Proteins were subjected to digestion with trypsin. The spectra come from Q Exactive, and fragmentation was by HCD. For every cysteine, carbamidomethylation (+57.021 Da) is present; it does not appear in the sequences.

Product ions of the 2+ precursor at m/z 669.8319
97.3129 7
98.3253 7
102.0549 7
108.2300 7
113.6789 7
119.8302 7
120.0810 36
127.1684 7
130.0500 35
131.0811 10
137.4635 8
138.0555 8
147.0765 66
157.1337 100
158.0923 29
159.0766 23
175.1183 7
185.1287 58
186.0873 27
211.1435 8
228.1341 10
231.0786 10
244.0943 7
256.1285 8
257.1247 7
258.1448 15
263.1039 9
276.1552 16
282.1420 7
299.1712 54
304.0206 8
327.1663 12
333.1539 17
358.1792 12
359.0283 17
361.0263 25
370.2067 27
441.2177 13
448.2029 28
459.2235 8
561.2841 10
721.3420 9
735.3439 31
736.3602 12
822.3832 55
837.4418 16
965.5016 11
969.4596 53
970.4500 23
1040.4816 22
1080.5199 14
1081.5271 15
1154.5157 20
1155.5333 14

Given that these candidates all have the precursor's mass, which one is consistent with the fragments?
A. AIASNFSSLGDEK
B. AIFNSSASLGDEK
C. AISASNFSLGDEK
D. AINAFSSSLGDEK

AINAFSSSLGDEK, choice D. b and y ion matches: 6 for A, 5 for B, 5 for C and 11 for D.

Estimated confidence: 99%
Labelled peaks:
| m/z | ion |
|---|---|
| 102.0549 | Imm-E |
| 120.0810 | Imm-F |
| 157.1337 | a2 |
| 158.0923 | int. NA-CO |
| 185.1287 | b2 |
| 186.0873 | int. NA |
| 228.1341 | int. IN |
| 258.1448 | y2-H2O |
| 276.1552 | y2 |
| 282.1420 | b3-NH3 |
| 299.1712 | b3 |
| 333.1539 | int. NAF |
| 370.2067 | b4 |
| 448.2029 | y4 |
| 561.2841 | y5 |
| 735.3439 | y7 |
| 822.3832 | y8 |
| 969.4596 | y9 |
| 1040.4816 | y10 |
| 1154.5157 | y11 |